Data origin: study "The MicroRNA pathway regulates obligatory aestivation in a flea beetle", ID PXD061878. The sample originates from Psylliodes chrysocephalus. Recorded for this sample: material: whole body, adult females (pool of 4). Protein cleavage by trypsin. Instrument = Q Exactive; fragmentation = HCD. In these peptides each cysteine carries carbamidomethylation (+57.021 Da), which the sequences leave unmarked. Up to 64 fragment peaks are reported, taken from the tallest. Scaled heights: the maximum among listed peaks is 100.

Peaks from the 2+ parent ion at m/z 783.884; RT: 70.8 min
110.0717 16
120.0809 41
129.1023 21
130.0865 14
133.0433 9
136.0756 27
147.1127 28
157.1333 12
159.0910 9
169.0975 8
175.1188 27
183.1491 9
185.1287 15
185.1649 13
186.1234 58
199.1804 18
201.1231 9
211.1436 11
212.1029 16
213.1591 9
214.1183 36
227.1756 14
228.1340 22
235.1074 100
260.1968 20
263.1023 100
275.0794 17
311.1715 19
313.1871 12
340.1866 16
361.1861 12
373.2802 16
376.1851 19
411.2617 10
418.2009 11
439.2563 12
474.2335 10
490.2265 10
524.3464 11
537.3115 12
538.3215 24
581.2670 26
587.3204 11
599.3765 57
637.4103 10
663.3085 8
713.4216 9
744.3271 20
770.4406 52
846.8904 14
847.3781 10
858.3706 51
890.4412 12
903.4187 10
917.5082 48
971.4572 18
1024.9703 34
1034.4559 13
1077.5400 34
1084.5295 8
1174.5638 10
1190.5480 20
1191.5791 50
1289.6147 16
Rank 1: DFLNCFGNPELIK (confidence 99%)
Mods: only the fixed ones | Formula: C71H107N17O21S | Monoisotopic mass: 1565.7548 Da | Share of listed intensity explained: 52% | Backbone bonds with an ion: 10 of 12 | Order not shown by the fragments: D1-F2, P9-E10
Explained peaks: 120.0809 imm F, 129.1023 y1-18, 130.0865 y1-17, 133.0433 imm C(cam), 147.1127 y1, 199.1804 internal LI-28, 212.1029 internal NP, 227.1756 internal LI, 228.1340 internal LN, 235.1074 a2, 260.1968 y2, 263.1023 b2, 275.0794 internal NC, 340.1866 internal PEL, 373.2802 y3, 376.1851 b3, 490.2265 b4, 599.3765 y5, 713.4216 y6, 770.4406 y7, 917.5082 y8, 1077.5400 y9, 1174.5638 y10-17, 1191.5791 y10